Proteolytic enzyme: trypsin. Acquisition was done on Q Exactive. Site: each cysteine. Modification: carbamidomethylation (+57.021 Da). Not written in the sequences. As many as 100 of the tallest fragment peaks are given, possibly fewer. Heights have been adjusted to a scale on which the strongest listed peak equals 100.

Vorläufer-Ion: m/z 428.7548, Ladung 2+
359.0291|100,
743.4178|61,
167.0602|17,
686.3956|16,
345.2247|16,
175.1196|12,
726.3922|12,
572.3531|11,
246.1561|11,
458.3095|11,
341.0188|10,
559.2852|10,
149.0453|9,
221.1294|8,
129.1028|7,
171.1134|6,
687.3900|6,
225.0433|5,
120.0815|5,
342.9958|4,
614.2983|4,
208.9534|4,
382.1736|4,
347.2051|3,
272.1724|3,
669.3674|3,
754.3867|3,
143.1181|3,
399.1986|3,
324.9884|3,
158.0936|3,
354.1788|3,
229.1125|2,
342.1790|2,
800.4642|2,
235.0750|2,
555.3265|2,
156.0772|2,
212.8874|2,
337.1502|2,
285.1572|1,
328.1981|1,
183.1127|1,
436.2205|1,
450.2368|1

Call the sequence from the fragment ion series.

Precursor m/z = 428.7548, charge = 2+, neutral mass = 855.495 Da.

Beginning at water plus a proton (19.018), read the y ions from the C-terminus:
y1 175.1196: +156.1018 = R
y2 246.1561: +71.0365 = A
y3 345.2247: +99.0686 = V
y4 458.3095: +113.0848 = L/I
y5 572.3531: +114.0436 = N
y6 686.3956: +114.0425 = N
y7 743.4178: +57.0222 = G
MH+ exceeds the last y ion by 113.08, corresponding to L/I

b-ion series, N-terminus onward, starting at 1.007 (a proton):
b2 171.1134: +170.1061 = a mass that would fit A + V, or G + L/I
b3 285.1572: +114.0438 = N
b4 399.1986: +114.0414 = N

This spectrum was matched to IGNNLVAR, which has a computed mass of 855.493 Da. The mass differences alone cannot distinguish L from I.

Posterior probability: 99%
Ions assigned:
143.1181	a_2
158.0936	y_1-NH3
171.1134	b_2
175.1196	y_1
246.1561	y_2
285.1572	b_3
328.1981	y_3-NH3
342.1790	internal NNL
345.2247	y_3
382.1736	b_4-NH3
399.1986	b_4
458.3095	y_4
555.3265	y_5-NH3
572.3531	y_5
669.3674	y_6-NH3
686.3956	y_6
726.3922	y_7-NH3
743.4178	y_7